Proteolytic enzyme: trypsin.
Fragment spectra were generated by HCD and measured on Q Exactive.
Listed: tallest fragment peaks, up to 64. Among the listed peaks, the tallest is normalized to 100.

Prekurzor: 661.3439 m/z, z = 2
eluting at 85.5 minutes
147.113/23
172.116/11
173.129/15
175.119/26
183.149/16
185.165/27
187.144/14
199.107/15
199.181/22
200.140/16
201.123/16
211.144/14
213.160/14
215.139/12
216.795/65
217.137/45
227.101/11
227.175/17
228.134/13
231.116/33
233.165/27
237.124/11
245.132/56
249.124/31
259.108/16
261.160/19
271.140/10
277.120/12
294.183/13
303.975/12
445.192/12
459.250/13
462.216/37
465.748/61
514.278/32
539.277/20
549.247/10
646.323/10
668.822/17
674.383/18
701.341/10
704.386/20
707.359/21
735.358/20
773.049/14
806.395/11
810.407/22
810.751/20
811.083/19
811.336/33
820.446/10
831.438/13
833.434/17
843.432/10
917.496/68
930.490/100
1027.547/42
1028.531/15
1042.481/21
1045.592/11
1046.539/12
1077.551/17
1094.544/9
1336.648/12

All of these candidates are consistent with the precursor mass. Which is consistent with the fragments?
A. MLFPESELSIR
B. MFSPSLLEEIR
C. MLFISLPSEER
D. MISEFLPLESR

A
Series b and y, matched ions: 8 for A, 1 for B, 6 for C and 4 for D.

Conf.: 99%
Ion assignments: y(1) 175.119, a(2) 217.137, b(2) 245.132, y(8)++ 465.748, y(9)++ 539.277, y(6) 704.386, y(7) 833.434, y(8) 930.490, y(9) 1077.551